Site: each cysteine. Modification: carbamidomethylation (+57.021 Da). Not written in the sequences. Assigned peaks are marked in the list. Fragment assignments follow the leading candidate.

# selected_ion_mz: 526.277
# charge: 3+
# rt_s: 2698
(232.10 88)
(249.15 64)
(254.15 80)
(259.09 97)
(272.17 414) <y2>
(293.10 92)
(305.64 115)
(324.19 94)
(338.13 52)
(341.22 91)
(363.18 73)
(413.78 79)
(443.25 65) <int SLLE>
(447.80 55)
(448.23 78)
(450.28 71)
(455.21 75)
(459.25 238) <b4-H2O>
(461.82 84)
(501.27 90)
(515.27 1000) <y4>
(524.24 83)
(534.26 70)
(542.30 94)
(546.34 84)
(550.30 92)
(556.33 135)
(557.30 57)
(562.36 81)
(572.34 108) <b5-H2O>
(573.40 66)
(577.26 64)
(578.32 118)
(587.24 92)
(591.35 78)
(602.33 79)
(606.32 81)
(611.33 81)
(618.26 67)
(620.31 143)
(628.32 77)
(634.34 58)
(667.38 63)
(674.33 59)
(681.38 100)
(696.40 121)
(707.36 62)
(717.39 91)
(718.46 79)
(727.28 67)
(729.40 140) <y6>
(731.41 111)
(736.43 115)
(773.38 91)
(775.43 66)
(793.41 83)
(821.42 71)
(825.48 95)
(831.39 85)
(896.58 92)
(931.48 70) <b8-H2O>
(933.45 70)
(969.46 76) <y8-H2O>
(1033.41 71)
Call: YLSLLEETIQDPR
Conf.: fairly confident, 90%
Modifications: none; Intensity explained: 31%; Bonds covered: 3 of 12; Measured neutral mass: 1575.809 Da; Order taken from the database: Y1-E7, T8-I9, Q10-D11, P12-R13

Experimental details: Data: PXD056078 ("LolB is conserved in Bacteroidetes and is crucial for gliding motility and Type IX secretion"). Taxonomy: Flavobacterium johnsoniae. The sample was digested using trypsin. Run on timsTOF Pro.